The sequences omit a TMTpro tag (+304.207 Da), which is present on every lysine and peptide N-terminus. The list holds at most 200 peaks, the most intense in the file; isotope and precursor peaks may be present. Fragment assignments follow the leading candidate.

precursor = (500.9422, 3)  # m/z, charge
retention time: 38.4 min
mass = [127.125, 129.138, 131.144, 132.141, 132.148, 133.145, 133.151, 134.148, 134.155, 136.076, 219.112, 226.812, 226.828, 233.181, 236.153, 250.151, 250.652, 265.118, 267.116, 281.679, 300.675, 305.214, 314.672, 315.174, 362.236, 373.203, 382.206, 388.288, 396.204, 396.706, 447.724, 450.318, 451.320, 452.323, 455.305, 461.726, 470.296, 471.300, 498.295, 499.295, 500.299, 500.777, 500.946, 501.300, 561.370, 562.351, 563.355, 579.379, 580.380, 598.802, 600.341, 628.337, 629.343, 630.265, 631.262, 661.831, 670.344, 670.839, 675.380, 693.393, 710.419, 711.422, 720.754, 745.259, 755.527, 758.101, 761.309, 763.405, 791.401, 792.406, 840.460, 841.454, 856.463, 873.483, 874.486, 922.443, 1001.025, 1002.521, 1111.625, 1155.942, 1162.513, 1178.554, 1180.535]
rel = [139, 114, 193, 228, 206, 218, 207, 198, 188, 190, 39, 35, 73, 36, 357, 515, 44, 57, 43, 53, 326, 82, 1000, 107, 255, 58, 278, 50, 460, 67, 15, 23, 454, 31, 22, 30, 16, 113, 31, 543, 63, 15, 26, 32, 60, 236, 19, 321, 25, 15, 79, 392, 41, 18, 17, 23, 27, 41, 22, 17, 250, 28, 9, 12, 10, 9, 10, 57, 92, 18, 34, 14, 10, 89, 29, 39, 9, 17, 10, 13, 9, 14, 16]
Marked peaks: 314.672 = b3 2+ | 499.295 = b2 | 250.151 = b2 2+ | 396.204 = b4 2+ | 451.320 = y1 | 628.337 = b3 | 579.379 = y2 | 362.236 = b1 | 710.419 = y3 | 562.351 = y2-NH3 | 132.141 = reporter | 133.145 = reporter | 133.151 = reporter | 132.148 = reporter | 134.148 = reporter | 131.144 = reporter | 136.076 = imm Y | 134.155 = reporter | 127.125 = reporter | 129.138 = reporter | 471.300 = a2 | 315.174 = b3 2+ 13C | 791.401 = b4 | 873.483 = y4 | 305.214 = tag ion | 600.341 = a3 | 396.706 = b4 2+ 13C | 500.299 = b2 13C | 561.370 = y2-H2O | 763.405 = a4 | 281.679 = y2-NH3 2+ | 250.652 = b2 2+ 13C | 629.343 = b3 13C | 922.443 = b5 | 501.300 = b2 13C2 | 452.323 = y1 13C | 461.726 = b5 2+ | 874.486 = y4 13C | 711.422 = y3 13C | 580.380 = y2 13C | 563.355 = y2-NH3 13C | 792.406 = b4 13C | 693.393 = y3-NH3 | 1002.521 = y5 | 856.463 = y4-NH3
Ranked matches:
1. GHEYMQK - confident, 99%
Formula: C54[13C]14H107N13[15N]4O18S; Calculated mass: 1499.8052 Da; Precursor mass error: -0.3 ppm; Explained intensity: 80%; Bond coverage: 6 of 6; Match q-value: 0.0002; Observed mass: 1499.805 Da

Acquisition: The proteins had been digested by trypsin. Instrument = Orbitrap Fusion Lumos.